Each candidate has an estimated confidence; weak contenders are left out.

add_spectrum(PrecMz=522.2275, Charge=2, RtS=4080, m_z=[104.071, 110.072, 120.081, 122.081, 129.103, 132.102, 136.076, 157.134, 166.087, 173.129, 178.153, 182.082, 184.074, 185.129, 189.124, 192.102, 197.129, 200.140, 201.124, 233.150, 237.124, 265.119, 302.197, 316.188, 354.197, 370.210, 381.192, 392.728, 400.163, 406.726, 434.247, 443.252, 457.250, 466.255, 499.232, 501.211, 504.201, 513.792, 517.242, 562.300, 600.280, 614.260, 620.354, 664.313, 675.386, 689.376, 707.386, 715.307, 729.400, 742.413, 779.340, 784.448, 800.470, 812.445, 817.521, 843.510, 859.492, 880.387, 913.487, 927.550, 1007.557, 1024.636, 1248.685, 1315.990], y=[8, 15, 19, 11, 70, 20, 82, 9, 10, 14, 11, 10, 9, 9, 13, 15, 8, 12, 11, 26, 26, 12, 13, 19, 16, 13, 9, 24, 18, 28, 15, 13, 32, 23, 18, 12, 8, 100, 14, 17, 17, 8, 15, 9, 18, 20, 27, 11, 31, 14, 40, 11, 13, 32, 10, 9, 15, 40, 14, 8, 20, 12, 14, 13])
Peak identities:
y1 166.087
y4 517.242
y5 664.313
y6 779.340
y7 880.387
b2 265.119
y4-18 499.232
a2 237.124
int. DFH 400.163
int. TDFH 501.211
imm. H 110.072
imm. F 120.081
imm. Y 136.076
Assignment: YTDFHVDF
Probability: 0.99
Modified residues: none
Elemental formula: C50H62N10O15
Theoretical neutral mass: 1042.4396 Da
Error: +0.8 ppm
Bonds covered: 5 of 7
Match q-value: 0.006
Organism: Homo sapiens
Neutral mass: 1042.440 Da
Residues whose order the peaks leave open: H5-D7

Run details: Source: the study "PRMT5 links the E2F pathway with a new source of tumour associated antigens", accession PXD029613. Sample organism: Homo sapiens. Immunopeptidomics of HLA class I peptides from HCT116 colon cancer cells treated with the PRMT5 inhibitor T1-44 or DMSO vehicle. The aim is to find retained-intron-derived peptides presented on MHC class I after PRMT5 inhibition. Sample conditions: strain: HCT116; material: colon cancer cells. Enzyme: none (no digestion step). The experiment used Orbitrap Fusion Lumos as its mass spectrometer.